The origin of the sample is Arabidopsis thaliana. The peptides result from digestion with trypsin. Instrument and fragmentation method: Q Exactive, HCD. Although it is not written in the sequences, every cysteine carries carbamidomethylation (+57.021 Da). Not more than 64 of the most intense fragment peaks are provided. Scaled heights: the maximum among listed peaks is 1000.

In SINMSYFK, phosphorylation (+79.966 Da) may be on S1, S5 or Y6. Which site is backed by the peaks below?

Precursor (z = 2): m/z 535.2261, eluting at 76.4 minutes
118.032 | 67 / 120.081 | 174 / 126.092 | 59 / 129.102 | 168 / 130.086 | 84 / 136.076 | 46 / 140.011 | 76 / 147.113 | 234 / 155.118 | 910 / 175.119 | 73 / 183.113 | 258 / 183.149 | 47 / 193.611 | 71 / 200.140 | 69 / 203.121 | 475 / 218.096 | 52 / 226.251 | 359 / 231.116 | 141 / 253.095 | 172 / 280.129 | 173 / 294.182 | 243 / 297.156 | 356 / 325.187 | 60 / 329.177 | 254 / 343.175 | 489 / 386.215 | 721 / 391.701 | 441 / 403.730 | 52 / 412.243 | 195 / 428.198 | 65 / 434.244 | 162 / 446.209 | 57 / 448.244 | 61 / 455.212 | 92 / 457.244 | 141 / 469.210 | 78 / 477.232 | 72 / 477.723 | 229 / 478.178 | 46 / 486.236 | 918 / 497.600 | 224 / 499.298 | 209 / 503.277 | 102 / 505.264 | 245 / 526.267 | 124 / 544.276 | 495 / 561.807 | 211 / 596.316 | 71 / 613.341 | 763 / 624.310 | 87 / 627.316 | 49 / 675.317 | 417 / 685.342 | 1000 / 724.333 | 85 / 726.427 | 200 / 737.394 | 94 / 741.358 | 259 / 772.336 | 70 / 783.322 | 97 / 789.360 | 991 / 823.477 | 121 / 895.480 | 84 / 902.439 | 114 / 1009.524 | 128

The modification sits at S1, so the peptide is S(+79.97)INMSYFK. y4 at 544.276, y5 at 675.317 and y6 at 789.360 can be explained by S1 but not by S5. The observation of y4 at 544.276, y5 at 675.317 and y6 at 789.360 is consistent with S1 and inconsistent with Y6.

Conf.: 0.99
Ion assignments: 789.360 y6, 486.236 precursor-H3PO4²⁺, 544.276 y4, 675.317 y5, 297.156 b3-H3PO4, 183.113 b2-H3PO4, 294.182 y2, 147.113 y1, 120.081 immonium F, 253.095 a2, 129.102 y1-H2O, 457.244 y3, 526.267 y4-H2O, 902.439 y7, 130.086 y1-NH3, 140.011 a1, 772.336 y6-NH3, 428.198 b4-H3PO4, 446.209 INMS internal, 136.076 immonium Y